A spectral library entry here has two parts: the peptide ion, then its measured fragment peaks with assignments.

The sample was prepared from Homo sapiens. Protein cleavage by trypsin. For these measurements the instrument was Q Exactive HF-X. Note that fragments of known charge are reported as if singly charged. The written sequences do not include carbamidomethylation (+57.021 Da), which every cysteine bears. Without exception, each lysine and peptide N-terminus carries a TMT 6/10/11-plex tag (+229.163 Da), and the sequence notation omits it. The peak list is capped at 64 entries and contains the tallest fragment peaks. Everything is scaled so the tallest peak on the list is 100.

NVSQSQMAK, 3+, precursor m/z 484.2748
[101.071 25] imm. Q
[102.055 3]
[104.053 12] imm. M
[105.066 7]
[110.071 11]
[136.076 10]
[153.066 5]
[158.092 3]
[167.082 5]
[170.092 3]
[171.077 3]
[173.150 3]
[175.119 16]
[181.061 7]
[198.087 13] int. SQ-H2O
[199.071 6]
[208.147 6]
[213.338 4]
[213.346 4]
[213.734 2]
[216.098 15] int. SQ
[230.170 38] cleaved tag
[240.098 3]
[256.655 22]
[265.169 3]
[274.187 3]
[344.213 38] b1
[344.704 4]
[369.245 6]
[372.714 4]
[376.276 56] y1
[404.234 7]
[412.287 15]
[415.287 18] a2
[443.281 55] b2
[447.313 100] y2
[452.284 3]
[502.319 4] a3
[512.303 35] b3-H2O
[529.330 5]
[530.314 54] b3
[547.340 9]
[557.315 5]
[572.361 4]
[578.354 60] y3
[600.357 9]
[630.377 9] a4
[640.362 14] b4-H2O
[658.372 29] b4
[689.386 13] y4-NH3
[706.413 5] y4
[709.383 5]
[717.410 3] a5
[727.394 25] b5-H2O
[745.403 12] b5
[753.435 5]
[762.431 4]
[793.445 4] y5
[845.467 4] a6
[851.493 4]
[873.463 10] b6
[901.559 6]
[987.580 4]
[1084.545 3]
Est. probability: 99%

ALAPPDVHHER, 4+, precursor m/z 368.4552
[110.071 5] imm. H
[112.087 2] imm. R-NH3
[115.087 1]
[116.071 2]
[158.093 4] y1-NH3
[159.092 4]
[175.119 11] y1
[177.124 1]
[213.087 2]
[230.170 8] cleaved tag
[259.128 1]
[266.672 1]
[273.213 2] a1
[301.208 10] b1
[328.149 1]
[345.176 1]
[345.253 2]
[346.178 2]
[372.244 3]
[373.248 13]
[386.297 1] a2
[414.292 6] b2
[434.241 1]
[441.221 3] y3
[485.329 3] b3
[506.280 1]
[532.336 1]
[533.338 4]
[560.291 2]
[560.331 2]
[561.333 3]
[576.315 3]
[577.315 18]
[578.280 3] y4
[580.324 10]
[677.349 2] y5
[735.445 100]
[792.376 1] y6
[889.428 3] y7
[1055.592 5]
Est. probability: 99%